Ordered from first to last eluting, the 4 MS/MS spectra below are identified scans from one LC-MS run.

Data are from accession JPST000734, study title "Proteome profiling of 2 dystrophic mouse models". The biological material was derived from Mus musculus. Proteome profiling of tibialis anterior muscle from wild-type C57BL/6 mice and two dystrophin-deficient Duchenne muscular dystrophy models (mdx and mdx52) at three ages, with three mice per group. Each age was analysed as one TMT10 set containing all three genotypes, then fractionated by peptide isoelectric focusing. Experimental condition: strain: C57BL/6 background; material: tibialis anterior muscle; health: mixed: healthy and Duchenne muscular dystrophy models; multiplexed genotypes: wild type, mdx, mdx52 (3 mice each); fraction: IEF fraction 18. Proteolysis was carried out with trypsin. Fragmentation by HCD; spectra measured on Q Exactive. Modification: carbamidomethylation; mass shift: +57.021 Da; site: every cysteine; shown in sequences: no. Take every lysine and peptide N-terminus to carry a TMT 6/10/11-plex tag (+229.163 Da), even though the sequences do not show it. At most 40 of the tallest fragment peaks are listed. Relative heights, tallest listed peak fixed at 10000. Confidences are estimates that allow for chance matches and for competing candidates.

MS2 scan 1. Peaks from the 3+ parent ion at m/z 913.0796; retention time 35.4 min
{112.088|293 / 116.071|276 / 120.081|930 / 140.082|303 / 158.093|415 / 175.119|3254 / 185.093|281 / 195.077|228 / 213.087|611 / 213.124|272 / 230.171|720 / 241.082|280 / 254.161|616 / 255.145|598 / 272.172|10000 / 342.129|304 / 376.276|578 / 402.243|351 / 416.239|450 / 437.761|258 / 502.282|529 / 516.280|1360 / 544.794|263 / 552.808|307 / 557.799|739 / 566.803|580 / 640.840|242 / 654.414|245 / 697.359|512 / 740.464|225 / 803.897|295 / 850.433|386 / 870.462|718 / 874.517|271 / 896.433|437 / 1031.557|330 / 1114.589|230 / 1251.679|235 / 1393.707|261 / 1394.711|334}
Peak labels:
* 112.088 = imm R-17
* 120.081 = imm F
* 158.093 = y1-17
* 175.119 = y1
* 185.093 = internal PD-28
* 213.087 = internal PD
* 230.171 = cleaved tag
* 254.161 = y2-18
* 255.145 = y2-17
* 272.172 = y2
* 342.129 = internal PDE
* 416.239 = b5^2
* 516.280 = b7^2
* 557.799 = b8-18^2
* 566.803 = b8^2
* 654.414 = b4-17
* 697.359 = b10^2
* 1031.557 = b7
* 1114.589 = b8-18
* 1393.707 = b10
* 1394.711 = b10 13C
Call: RVSVCAETFNPDEEEEDNDPR
Estimated probability: 90%
Bonds covered: 6 of 20 | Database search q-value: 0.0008 | Protein: cAMP-dependent protein kinase type II-alpha regulatory subunit (Prkar2a, P12367) | Order taken from the database: R1-C5, A6-E7, F9-N10, P11-D19

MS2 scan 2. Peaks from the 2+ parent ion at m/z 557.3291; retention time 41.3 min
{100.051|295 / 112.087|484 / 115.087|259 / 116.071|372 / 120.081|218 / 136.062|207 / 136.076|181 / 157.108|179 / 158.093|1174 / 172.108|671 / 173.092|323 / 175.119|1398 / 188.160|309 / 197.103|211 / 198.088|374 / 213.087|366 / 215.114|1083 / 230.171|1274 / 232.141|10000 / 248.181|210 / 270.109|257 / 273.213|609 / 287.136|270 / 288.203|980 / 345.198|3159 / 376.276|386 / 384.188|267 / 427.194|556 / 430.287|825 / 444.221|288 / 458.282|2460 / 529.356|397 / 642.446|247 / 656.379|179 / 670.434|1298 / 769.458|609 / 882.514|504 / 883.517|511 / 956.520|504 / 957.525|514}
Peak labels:
* 112.087 = imm R-17
* 157.108 = y1-18
* 158.093 = y1-17
* 175.119 = y1
* 213.087 = internal PD
* 215.114 = y2-17
* 230.171 = cleaved tag
* 232.141 = y2
* 270.109 = internal PDG
* 345.198 = b1
* 427.194 = y4-17
* 430.287 = a2
* 444.221 = y4
* 458.282 = b2
* 529.356 = a3
* 656.379 = y6
* 670.434 = b4
* 769.458 = y7
* 882.514 = b6
* 883.517 = b6 13C
Call: DIVLPDGR
Estimated probability: 98%
Bonds covered: 5 of 7 | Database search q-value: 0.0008 | Order taken from the database: V3-L4, P5-D6

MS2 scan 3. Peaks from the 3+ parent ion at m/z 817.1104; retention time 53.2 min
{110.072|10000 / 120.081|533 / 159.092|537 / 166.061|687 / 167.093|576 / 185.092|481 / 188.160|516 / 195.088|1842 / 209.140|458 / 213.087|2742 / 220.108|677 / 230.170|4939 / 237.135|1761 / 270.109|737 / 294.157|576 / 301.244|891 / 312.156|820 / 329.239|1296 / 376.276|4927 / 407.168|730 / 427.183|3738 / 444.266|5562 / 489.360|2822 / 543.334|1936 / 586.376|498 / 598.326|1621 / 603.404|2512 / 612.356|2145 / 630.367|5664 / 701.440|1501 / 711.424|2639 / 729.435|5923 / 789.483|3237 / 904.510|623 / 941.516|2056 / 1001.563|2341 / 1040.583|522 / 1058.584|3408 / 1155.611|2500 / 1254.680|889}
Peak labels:
* 110.072 = imm H
* 159.092 = imm W
* 167.093 = internal HG-28
* 185.092 = internal PD-28
* 195.088 = internal HG
* 209.140 = internal VH-28
* 213.087 = internal PD
* 230.170 = cleaved tag
* 237.135 = internal VH
* 270.109 = internal GPD
* 294.157 = internal VHG
* 301.244 = a1
* 312.156 = internal VPD
* 329.239 = b1
* 376.276 = y1
* 407.168 = internal HGPD
* 427.183 = internal PDVD
* 444.266 = b2
* 489.360 = y2
* 543.334 = b3
* 586.376 = y3-17
* 598.326 = y8^2
* 603.404 = y3
* 612.356 = b4-18
* 630.367 = b4
* 701.440 = a5
* 711.424 = b5-18
* 729.435 = b5
* 789.483 = y4
* 904.510 = y5
* 941.516 = b7
* 1001.563 = y6
* 1040.583 = b8
* 1058.584 = y7
* 1155.611 = b9
* 1254.680 = b10
Call: VDVSVPDVDVHGPDWNLK
Estimated probability: 99%
Bonds covered: 16 of 17 | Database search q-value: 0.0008 | Protein: AHNAK nucleoprotein (Ahnak, E9Q616) | Order taken from the database: P6-D7

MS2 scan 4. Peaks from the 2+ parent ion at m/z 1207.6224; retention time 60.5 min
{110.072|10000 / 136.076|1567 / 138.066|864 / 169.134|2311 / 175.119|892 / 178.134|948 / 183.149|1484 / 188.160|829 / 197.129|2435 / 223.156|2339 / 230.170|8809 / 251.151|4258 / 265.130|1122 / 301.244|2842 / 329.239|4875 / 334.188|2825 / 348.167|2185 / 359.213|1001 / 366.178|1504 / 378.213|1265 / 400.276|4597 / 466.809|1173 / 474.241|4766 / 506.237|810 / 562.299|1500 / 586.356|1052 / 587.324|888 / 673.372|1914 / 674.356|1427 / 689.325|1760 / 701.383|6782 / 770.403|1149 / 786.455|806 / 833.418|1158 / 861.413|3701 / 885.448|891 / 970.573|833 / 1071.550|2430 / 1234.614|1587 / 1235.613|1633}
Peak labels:
* 110.072 = imm H
* 136.076 = imm Y
* 169.134 = internal PV-28
* 197.129 = internal PV
* 223.156 = internal HL-28
* 230.170 = cleaved tag
* 251.151 = internal HL
* 301.244 = a1
* 329.239 = b1
* 334.188 = internal PVH
* 366.178 = internal HLD
* 400.276 = b2
* 562.299 = internal PVHLD
* 586.356 = b3
* 689.325 = y6
* 701.383 = b4
* 833.418 = a5
* 861.413 = b5
* 885.448 = y8
* 1071.550 = b7
* 1234.614 = b8
* 1235.613 = b8 13C
Call: VAWDCPIYPVVPVHLDGTF
Estimated probability: 99%
Bonds covered: 9 of 18 | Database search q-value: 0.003 | Order taken from the database: P6-I7, P9-V11, P12-V13, H14-F19